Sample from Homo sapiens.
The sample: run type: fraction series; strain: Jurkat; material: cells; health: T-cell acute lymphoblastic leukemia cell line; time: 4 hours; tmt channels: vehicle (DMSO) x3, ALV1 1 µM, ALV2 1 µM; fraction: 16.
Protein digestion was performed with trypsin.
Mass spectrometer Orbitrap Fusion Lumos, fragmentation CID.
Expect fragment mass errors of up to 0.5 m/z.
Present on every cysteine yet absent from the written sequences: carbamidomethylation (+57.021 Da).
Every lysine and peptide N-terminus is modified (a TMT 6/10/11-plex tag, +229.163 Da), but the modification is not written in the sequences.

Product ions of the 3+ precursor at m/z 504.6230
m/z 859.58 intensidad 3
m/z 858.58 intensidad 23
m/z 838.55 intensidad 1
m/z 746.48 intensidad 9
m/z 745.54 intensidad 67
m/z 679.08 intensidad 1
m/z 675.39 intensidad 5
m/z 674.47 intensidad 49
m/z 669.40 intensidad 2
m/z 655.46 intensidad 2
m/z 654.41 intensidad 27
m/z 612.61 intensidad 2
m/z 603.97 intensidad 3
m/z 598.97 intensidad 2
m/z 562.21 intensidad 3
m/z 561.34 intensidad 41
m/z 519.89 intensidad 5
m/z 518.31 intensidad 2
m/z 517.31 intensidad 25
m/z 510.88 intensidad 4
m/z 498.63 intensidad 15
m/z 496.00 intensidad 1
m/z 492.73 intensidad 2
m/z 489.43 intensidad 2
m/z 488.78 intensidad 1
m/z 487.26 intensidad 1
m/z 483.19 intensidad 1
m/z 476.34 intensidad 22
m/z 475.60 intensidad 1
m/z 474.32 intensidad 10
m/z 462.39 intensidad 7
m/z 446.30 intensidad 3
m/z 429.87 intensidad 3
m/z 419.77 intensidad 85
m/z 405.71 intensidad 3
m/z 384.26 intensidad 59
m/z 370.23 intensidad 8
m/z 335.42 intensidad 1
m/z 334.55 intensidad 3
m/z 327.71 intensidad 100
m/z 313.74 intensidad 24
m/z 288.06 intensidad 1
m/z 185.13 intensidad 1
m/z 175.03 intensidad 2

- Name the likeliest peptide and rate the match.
  1. ESAHLAISWLR (near certain, 99%)

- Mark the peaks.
  327.71 is b(4) 2+ | 384.26 is b(5) 2+ | 419.77 is b(6) 2+ | 429.87 is y(7) 2+ | 446.30 is b(2) | 474.32 is y(3) | 476.34 is b(7) 2+ | 510.88 is b(8)-H2O 2+ | 517.31 is b(3) | 518.31 is b(3) isotope | 519.89 is b(8) 2+ | 561.34 is y(4) | 562.21 is y(4) isotope | 603.97 is b(9)-H2O 2+ | 654.41 is b(4) | 655.46 is b(4) isotope | 669.40 is b(10) 2+ | 674.47 is y(5) | 675.39 is y(5) isotope | 745.54 is y(6) | 746.48 is y(6) isotope | 838.55 is b(6) | 858.58 is y(7) | 859.58 is y(7) isotope

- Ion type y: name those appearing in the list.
  y3, y4, y5, y6 and y7.

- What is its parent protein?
  Lon protease homolog 2, peroxisomal (LONP2, Q86WA8), residues 695 to 705.

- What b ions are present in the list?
  b2, b3, b4, b5, b6, b7, b8 and b10.

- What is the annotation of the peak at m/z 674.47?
  m/z 674.47 is due to y(5), that is, the last 5 residues (ISWLR), charge 1+.